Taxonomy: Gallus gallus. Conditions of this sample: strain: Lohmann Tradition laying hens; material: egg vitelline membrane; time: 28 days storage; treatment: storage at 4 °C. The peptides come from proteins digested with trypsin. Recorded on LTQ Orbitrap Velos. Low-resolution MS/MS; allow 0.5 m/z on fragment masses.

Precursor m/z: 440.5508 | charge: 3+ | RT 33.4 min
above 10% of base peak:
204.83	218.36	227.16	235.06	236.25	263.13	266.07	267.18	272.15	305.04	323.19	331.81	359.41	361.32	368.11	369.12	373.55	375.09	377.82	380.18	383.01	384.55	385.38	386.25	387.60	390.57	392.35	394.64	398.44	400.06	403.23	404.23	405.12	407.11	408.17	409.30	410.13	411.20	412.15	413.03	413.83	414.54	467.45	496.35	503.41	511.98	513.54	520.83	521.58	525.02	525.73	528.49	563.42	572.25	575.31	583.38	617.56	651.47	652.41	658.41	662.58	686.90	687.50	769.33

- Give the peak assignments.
  408.17 y3, 658.41 y5, 394.64 y6^2, 266.07 b2, 323.19 b3, 267.18 b5^2, 331.81 b6^2

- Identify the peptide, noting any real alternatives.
  #1 HQGLPESYNFK [0.95]

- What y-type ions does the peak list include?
  y3, y5 and y6.